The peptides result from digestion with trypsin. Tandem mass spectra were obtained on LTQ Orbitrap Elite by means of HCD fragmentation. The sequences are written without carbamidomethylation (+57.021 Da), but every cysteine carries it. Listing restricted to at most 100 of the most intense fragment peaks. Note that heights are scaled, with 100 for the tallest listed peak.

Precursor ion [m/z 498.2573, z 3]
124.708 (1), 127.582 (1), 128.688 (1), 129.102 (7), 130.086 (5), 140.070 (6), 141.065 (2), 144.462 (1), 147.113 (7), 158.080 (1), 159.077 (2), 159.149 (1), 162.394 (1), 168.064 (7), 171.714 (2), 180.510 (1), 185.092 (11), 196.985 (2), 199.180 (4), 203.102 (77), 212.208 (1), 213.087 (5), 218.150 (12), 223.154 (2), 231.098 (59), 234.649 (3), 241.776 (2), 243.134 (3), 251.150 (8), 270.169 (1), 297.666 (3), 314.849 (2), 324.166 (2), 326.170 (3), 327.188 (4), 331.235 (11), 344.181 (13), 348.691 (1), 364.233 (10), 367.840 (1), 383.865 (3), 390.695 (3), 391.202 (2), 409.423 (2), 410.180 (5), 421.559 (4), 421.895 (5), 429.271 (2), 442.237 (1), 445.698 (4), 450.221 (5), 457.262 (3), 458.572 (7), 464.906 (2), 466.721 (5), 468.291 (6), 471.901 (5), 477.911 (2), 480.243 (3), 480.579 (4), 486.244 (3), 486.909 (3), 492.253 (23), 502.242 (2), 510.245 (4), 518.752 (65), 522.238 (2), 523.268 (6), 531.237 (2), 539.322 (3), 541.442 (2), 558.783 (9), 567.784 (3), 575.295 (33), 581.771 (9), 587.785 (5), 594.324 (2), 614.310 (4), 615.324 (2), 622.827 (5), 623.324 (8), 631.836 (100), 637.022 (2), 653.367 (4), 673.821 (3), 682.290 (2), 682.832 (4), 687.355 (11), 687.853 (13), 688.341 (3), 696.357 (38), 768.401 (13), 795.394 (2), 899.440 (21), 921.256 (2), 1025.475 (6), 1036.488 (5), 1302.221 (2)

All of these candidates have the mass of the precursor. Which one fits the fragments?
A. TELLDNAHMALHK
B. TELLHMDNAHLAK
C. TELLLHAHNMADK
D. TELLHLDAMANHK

It is B, TELLHMDNAHLAK. The counts of b and y ions that match are 13 for A, 25 for B, 10 for C and 14 for D.

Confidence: firm, 99%
Peak identities: 129.102 = y1-H2O | 130.086 = y1-NH3 | 147.113 = y1 | 203.102 = a2 | 213.087 = b2-H2O | 218.150 = y2 | 223.154 = LH-CO internal | 231.098 = b2 | 234.649 = y4^2 | 243.134 = EL internal | 251.150 = LH internal | 270.169 = y5^2 | 297.666 = b5^2 | 326.170 = b3-H2O | 327.188 = y6^2 | 331.235 = y3 | 344.181 = b3 | 364.233 = LLH internal | 383.865 = y10^3 | 421.559 = y11^3 | 421.895 = y11^3 iso1 | 429.271 = a4 | 450.221 = y8^2 | 457.262 = b4 | 468.291 = y4 | 492.253 = parent-H2O^3 | 510.245 = y9-NH3^2 | 518.752 = y9^2 | 539.322 = y5 | 575.295 = y10^2 | 581.771 = b10^2 | 594.324 = b5 | 622.827 = y11-H2O^2 | 623.324 = y11-NH3^2 | 631.836 = y11^2 | 653.367 = y6 | 673.821 = b12^2 | 687.355 = y12-H2O^2 | 687.853 = y12-NH3^2 | 696.357 = y12^2 | 768.401 = y7 | 899.440 = y8 | 1025.475 = b9 | 1036.488 = y9